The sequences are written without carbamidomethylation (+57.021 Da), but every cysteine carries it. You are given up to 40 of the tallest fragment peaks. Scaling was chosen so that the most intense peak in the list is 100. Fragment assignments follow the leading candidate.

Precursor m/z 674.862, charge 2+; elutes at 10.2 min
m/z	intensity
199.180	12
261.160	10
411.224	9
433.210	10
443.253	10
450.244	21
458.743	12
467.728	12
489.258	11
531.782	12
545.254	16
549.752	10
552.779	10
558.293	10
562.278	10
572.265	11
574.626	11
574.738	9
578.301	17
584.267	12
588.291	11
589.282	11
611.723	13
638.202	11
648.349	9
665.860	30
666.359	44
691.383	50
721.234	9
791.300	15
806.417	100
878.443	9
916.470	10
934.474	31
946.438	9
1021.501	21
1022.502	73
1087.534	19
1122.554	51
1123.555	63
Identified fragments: 450.244 -> y3 +FQR, 578.301 -> y4 +Q, 691.383 -> y5 +L, 806.417 -> y6 +D, 934.474 -> y7 +Q, 1021.501 -> y8 +S, 1122.554 -> y9 +T, 916.470 -> y7-H2O, 458.743 -> y7-H2O^2, 552.779 -> y9-H2O^2, 199.180 -> a2, 665.860 -> precursor-H2O^2, 666.359 -> precursor-NH3^2, 1123.555 -> y9+i
Interpretation: LLTSQDLQFQR
Confidence: confident, 99%
Other candidates: none close
Mods: none
Elemental formula: C59H97N17O19
Intensity explained: 57%
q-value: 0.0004
Organism: Mus musculus
Neutral mass: 1347.709 Da
Residues whose order the peaks leave open: F9-R11

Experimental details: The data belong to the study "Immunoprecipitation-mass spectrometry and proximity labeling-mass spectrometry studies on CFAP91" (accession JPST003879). This one is from Mus musculus. The sample: method: nanoLC-MS/MS, timsTOF Pro. Protease: trypsin.